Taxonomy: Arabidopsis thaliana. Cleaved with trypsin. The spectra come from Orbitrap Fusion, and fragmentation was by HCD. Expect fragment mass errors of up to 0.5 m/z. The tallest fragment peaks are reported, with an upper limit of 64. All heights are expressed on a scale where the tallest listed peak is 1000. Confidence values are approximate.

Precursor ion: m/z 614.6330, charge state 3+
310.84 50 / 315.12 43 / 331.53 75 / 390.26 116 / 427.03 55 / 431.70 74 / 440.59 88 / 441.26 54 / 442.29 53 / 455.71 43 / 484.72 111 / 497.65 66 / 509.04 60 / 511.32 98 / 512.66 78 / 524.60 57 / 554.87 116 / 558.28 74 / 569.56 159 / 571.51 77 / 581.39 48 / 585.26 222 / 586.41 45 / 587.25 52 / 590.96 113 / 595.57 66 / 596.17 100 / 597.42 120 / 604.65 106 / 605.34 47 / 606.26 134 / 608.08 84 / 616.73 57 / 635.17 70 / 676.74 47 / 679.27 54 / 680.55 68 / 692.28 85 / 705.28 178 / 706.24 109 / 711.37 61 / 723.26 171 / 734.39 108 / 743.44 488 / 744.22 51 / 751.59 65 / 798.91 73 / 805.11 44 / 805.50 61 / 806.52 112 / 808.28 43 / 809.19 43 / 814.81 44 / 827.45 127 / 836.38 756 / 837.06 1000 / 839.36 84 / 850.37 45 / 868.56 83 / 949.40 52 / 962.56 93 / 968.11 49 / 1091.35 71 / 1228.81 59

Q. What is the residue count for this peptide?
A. Number of residues: 18.

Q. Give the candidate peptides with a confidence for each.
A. AVGEKEHEGTVVESGGEK
Certainty: 0.99

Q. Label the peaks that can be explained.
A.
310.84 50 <?> / 315.12 43 <y3-H2O+> / 331.53 75 <?> / 390.26 116 <y4+> / 427.03 55 <?> / 431.70 74 <?> / 440.59 88 <b8++> / 441.26 54 <?> / 442.29 53 <?> / 455.71 43 <?> / 484.72 111 <?> / 497.65 66 <?> / 509.04 60 <?> / 511.32 98 <?> / 512.66 78 <?> / 524.60 57 <?> / 554.87 116 <?> / 558.28 74 <?> / 569.56 159 <b11++> / 571.51 77 <?> / 581.39 48 <?> / 585.26 222 <?> / 586.41 45 <?> / 587.25 52 <?> / 590.96 113 <?> / 595.57 66 <?> / 596.17 100 <?> / 597.42 120 <b6-NH3+> / 604.65 106 <?> / 605.34 47 <?> / 606.26 134 <y6+> / 608.08 84 <?> / 616.73 57 <?> / 635.17 70 <?> / 676.74 47 <?> / 679.27 54 <y13++> / 680.55 68 <?> / 692.28 85 <?> / 705.28 178 <y7+> / 706.24 109 <?> / 711.37 61 <?> / 723.26 171 <?> / 734.39 108 <b7-NH3+ or y14-H2O++> / 743.44 488 <y14++> / 744.22 51 <?> / 751.59 65 <b7+> / 798.91 73 <?> / 805.11 44 <?> / 805.50 61 <?> / 806.52 112 <?> / 808.28 43 <?> / 809.19 43 <?> / 814.81 44 <?> / 827.45 127 <y16-H2O++> / 836.38 756 <y16++> / 837.06 1000 <?> / 839.36 84 <b17-H2O++> / 850.37 45 <?> / 868.56 83 <?> / 949.40 52 <?> / 962.56 93 <y10+> / 968.11 49 <?> / 1091.35 71 <?> / 1228.81 59 <?>